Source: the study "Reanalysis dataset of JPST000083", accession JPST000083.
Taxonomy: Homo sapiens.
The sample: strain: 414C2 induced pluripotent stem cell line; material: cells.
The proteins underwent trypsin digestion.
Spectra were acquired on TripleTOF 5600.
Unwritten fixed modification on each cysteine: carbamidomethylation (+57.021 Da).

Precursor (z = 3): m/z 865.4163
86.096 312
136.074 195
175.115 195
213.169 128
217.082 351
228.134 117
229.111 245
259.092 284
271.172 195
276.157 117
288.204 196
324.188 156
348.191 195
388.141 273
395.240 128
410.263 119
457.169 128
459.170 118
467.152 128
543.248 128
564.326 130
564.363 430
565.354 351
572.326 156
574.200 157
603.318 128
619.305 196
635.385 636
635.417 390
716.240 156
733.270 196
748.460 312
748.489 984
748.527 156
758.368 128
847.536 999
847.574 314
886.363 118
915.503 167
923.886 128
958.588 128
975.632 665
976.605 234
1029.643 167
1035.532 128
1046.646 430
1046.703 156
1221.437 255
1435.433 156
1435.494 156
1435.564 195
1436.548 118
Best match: SEEEEEEDEDVDLAQVLAYLLR, fairly high, 90%
Chemical formula: C110H172N26O46
Intensity explained: 33%
Source protein: DDB1- and CUL4-associated factor 11 (DCAF11, Q8TEB1)
Position in protein: 30-51
Species: Homo sapiens
Precursor neutral mass: 2593.227 Da
Residues whose order the peaks leave open: S1-E2, E3-D12, A14-Q15, A18-L20, L21-R22
Explained peaks: 288.204 y2+, 635.385 y5+, 748.460 y6+, 847.536 y7+, 1046.646 y9+, 217.082 b2+, 1435.494 b12+, 271.172 y2-NH3+, 958.588 y8-NH3+, 348.191 int LAY, 459.170 int DEDV, 86.096 immonium L/I, 136.074 immonium Y